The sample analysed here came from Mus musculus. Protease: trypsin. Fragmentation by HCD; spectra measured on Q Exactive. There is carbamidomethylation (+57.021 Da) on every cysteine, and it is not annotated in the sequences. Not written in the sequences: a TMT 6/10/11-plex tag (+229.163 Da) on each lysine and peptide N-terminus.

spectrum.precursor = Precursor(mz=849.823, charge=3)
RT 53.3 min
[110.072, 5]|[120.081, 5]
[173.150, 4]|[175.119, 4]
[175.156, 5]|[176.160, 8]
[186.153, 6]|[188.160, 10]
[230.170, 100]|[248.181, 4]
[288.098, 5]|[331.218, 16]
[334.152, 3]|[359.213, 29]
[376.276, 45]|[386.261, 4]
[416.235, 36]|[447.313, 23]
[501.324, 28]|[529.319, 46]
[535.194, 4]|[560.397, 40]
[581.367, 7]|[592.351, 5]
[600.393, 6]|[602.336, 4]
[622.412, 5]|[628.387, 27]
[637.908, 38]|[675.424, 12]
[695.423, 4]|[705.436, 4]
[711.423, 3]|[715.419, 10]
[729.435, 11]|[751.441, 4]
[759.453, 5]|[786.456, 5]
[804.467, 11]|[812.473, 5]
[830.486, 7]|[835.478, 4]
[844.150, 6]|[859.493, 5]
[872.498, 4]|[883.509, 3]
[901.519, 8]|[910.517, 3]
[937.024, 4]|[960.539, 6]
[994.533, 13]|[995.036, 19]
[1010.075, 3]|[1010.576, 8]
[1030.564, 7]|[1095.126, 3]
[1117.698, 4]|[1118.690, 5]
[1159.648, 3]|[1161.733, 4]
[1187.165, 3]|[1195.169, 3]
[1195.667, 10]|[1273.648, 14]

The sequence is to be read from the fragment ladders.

From precursor m/z 849.823 and charge 3+, the neutral mass comes to 2546.447 Da.

y series, read from the C-terminus, beginning at water plus a proton (19.018):
y1 376.276: +357.258 = K(+229.16)
y2 447.313: +71.037 = A
y3 560.397: +113.084 = L/I
y4 675.424: +115.027 = D
y5 804.467: +129.043 = E
y6 1161.733: +357.266 = K(+229.16)
Taking the last y ion from MH+ leaves 1385.72 = an unassigned stretch

b series read N-terminus first; origin at a proton (1.007):
b1 359.213: +358.206 = E with the terminal +229.16
b2 416.235: +57.022 = G
b3 529.319: +113.084 = L/I
b4 628.387: +99.068 = V
b5 729.435: +101.048 = T
b6 830.486: +101.051 = T
b7 901.519: +71.033 = A
b8 1030.564: +129.045 = E
b10 1273.648: +243.084 = possibly D + Q, or E + N, or G + W (order not shown)

Joining the ladders at b 1273.648 and y 1161.733: 113.08 = L/I

Result: EGLVTTAE[gap 243.084]LKEDLAK, incomplete where a mass is shown. I and L are not distinguished.

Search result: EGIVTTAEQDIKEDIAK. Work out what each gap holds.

243.084 = QD (calculated 243.086)
Whole peptide: calculated 2546.441 Da, measured 2546.447.

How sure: 99%
Annotation: 230.170 = whole tag, 331.218 = a1, 359.213 = b1, 376.276 = y1, 416.235 = b2, 447.313 = y2, 501.324 = a3, 529.319 = b3, 560.397 = y3, 581.367 = y6^2, 600.393 = a4, 602.336 = internal KED, 628.387 = b4, 637.908 = y7^2, 675.424 = y4, 695.423 = y8^2, 711.423 = b5-18, 715.419 = internal DIKE, 729.435 = b5, 759.453 = y9^2, 786.456 = y5-18, 804.467 = y5, 812.473 = b6-18, 830.486 = b6, 844.150 = precursor-17^3, 859.493 = y11^2, 872.498 = b12^2, 883.509 = b7-18, 901.519 = b7, 937.024 = b13^2, 960.539 = y13^2, 994.533 = b14^2, 995.036 = b14^2+i, 1010.075 = y14^2, 1030.564 = b8, 1095.126 = y16^2, 1161.733 = y6, 1273.648 = b10